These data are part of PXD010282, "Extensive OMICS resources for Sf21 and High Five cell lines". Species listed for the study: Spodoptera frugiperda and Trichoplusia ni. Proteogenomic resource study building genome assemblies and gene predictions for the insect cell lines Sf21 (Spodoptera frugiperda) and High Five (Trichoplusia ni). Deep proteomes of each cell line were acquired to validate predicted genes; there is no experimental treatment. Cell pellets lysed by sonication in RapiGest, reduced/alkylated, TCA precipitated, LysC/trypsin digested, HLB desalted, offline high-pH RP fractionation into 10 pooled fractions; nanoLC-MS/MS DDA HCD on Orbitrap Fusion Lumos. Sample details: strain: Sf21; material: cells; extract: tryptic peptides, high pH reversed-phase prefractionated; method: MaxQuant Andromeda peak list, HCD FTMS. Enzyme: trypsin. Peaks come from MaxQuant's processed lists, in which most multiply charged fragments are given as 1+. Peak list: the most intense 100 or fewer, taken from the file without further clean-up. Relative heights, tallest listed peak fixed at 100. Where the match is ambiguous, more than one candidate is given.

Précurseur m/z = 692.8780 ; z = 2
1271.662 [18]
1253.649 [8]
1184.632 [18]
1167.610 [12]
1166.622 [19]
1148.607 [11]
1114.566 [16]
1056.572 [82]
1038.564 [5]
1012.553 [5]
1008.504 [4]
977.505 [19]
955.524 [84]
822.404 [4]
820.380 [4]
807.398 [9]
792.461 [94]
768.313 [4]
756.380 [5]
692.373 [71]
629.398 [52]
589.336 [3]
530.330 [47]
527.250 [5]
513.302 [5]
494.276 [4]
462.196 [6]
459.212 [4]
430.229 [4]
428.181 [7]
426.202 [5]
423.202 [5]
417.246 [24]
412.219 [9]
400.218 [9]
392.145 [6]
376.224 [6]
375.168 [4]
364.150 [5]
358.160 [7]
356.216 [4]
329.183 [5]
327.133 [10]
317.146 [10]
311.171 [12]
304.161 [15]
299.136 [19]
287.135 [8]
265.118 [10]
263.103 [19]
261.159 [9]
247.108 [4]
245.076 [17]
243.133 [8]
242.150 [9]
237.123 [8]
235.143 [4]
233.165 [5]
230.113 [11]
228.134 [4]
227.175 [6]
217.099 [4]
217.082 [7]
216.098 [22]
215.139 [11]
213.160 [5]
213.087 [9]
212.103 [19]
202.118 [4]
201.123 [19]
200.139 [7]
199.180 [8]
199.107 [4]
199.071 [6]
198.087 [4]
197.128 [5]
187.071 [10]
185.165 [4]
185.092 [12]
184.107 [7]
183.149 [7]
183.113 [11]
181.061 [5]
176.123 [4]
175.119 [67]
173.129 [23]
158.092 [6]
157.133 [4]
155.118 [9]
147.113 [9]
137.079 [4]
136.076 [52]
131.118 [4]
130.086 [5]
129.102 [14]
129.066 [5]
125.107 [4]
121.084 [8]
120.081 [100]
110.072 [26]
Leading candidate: LSQTYYVLLER
Assignment confidence: very high, 99%
PTMs: none | Elemental formula: C64H101N15O19 | Mass error: +1.2 ppm | Backbone bonds with an ion: 10 of 10 | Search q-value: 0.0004 | Measured neutral mass: 1383.741 Da
Ion assignments: y6 at 792.461, y7 at 955.524, y8 at 1056.572, y1 at 175.119, y5 at 629.398, imm. Y at 136.076, y4 at 530.330, y3 at 417.246, a2 at 173.129, int(SQ) at 216.098, int(SQT-18) at 299.136, int(QT-18) at 212.103, y9-18 at 1166.622, b2 at 201.123, y10 at 1271.662, y9 at 1184.632, y2 at 304.161, y9-17 at 1167.610, b3-18 at 311.171, int(QT) at 230.113, b2-18 at 183.113, int(LE-28) at 215.139, int(YY) at 327.133, int(SQT) at 317.146, int(TY) at 265.118, y3-17 at 400.218, b4-18 at 412.219, int(LL-28) at 199.180, int(LE) at 243.133, int(TY-28) at 237.123, y10-18 at 1253.649, y2-17 at 287.135, int(TYY) at 428.181, int(YVL) at 376.224, y1-17 at 158.092, int(LL) at 227.175, int(YYV) at 426.202, int(TYYV) at 527.250, b3 at 329.183, y4-17 at 513.302, y8-18 at 1038.564, int(VL) at 213.160, y1 13C at 176.123, int(SQ) 13C at 217.099, b4 at 430.229, int(QT-28) at 202.118, int(TY-18) at 247.108, int(VL-28) at 185.165, int(SQ-18) at 198.087, int(LLE) at 356.216, imm. Y 13C at 137.079